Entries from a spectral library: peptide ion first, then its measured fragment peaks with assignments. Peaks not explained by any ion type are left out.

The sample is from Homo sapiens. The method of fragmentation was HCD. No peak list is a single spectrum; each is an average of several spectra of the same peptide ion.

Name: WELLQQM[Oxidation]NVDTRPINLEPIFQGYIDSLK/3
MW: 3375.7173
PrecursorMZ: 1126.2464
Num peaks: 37
120.081 6 imm F
129.102 7 y1-18
130.086 7 y1-17
136.076 6 imm Y
147.113 12 y1
159.092 29 imm W
183.150 14 int PI-28
199.181 8 int LL-28
211.145 9 int PI
227.176 5 int LL
242.150 8 int LQ
243.134 6 int EL
257.125 5 int QQ
260.197 6 y2
276.134 6 int FQ
288.134 19 a2
316.129 100 b2
325.188 4 int PIN
347.229 23 y3
355.235 5 int LLQ
429.214 43 b3
462.257 17 y4
486.272 6 int PIFQ
514.305 4 a4
542.301 6 b4
575.341 11 y5
706.356 5 int PIFQGY
738.404 5 y6
795.426 19 y7
906.459 7 y8-17
923.484 6 y8
1052.579 13 y18^2+
1053.078 24 y18^2+ isotope
1070.553 15 y9
1280.690 28 y11
1409.724 5 y12
1410.715 8 y12 isotope
Reliability: very strong, 99%

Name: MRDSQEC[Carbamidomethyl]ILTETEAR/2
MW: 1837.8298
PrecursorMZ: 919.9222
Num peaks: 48
104.053 7 imm M
112.087 6 imm R-17
133.043 19 imm C(cam)
157.109 3 y1-18
158.092 10 y1-17
175.119 54 y1
213.087 3 int TE-18
229.130 13 y2-17
231.098 9 int TE
246.156 100 y2
271.122 27 b2-17
288.149 15 b2
375.199 5 y3
386.150 10 b3-17
403.176 27 b3
459.220 6 y4-17
473.182 3 b4-17
476.247 37 y4
490.208 6 b4
605.290 8 y5
618.269 4 b5
706.338 24 y6
719.316 5 a6
730.284 4 b6-17
747.309 20 b6
819.420 24 y7
845.889 6 y14-17^2+
907.341 7 b7
910.917 28 parent-18^2+
911.416 45 parent-17^2+
932.505 11 y8
992.429 8 a8
1020.424 14 b8
1092.535 26 y9
1105.512 4 a9
1133.506 14 b9
1221.576 14 y10
1234.556 5 b10
1335.605 4 a11
1349.638 4 y11
1363.597 16 b11
1436.667 19 y12
1551.693 14 y13
1552.697 16 y13 isotope
1565.692 7 a13
1593.687 23 b13
1594.691 25 b13 isotope
1664.720 6 b14
Reliability: very strong, 99%

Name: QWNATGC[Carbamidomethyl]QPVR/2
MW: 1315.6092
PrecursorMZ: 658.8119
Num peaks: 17
158.092 8 y1-17
159.091 14 imm W
175.119 53 y1
186.087 5 int NA
287.150 33 a2
297.134 27 b2-18
298.118 30 b2-17
354.213 15 y3-17
371.239 42 y3
411.177 11 b3-18
412.162 42 b3-17
483.198 6 b4-17
649.806 41 parent-18^2+
716.350 83 y6
817.397 78 y7
888.434 49 y8
1002.476 100 y9
Reliability: very strong, 99%